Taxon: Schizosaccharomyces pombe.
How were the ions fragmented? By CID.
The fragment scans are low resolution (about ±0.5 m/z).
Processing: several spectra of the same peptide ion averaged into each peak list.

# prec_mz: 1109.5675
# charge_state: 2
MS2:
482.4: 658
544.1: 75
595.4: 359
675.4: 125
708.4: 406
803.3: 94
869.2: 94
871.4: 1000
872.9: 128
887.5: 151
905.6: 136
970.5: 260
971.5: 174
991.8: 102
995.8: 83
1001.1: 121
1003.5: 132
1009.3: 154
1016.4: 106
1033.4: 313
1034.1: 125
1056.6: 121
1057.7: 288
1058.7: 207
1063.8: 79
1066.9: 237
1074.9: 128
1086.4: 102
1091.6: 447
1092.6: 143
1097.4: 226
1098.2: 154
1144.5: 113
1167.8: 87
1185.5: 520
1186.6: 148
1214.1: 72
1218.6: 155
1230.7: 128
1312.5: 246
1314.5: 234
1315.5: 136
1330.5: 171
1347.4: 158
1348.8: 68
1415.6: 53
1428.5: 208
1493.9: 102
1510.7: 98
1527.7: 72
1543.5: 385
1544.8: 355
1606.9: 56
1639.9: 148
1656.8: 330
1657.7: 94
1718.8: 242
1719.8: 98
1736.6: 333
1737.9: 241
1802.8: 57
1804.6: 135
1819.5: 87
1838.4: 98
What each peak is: 871.4 [y7]; 482.4 [y4]; 1185.5 [y11]; 708.4 [y6]; 1543.5 [y14]; 595.4 [y5]; 1736.6 [b16]; 1656.8 [y15]; 1033.4 [b9]; 1057.7 [y9]; 970.5 [y8]; 1718.8 [b16-H2O]; 1314.5 [y12]; 1428.5 [y13]; 1058.7 [y9 iso1]; 971.5 [y8 iso1]; 1330.5 [b13-NH3]; 1347.4 [b13]; 887.5 [b8-NH3]; 1186.6 [y11 iso1]; 1315.5 [y12 iso1]; 1003.5 [y18^2]; 675.4 [b6]; 1144.5 [b11-NH3]; 1016.4 [b9-NH3]; 1086.4 [b10-H2O]; 1510.7 [b14]; 1657.7 [y15 iso1]; 544.1 [b5-H2O]; 1606.9 [b15-NH3]
Ranked matches:
- IVDSFIDNEAGSVYLITSFK | 0.99
Molecular formula: C102H156N22O33; Theoretical neutral mass: 2217.1205 Da; Share of listed intensity explained: 61%; Backbone bonds with an ion: 12 of 19; Organism: Schizosaccharomyces pombe; Order not shown by the fragments: I1-V2, D3-F5, A10-G11, T17-K20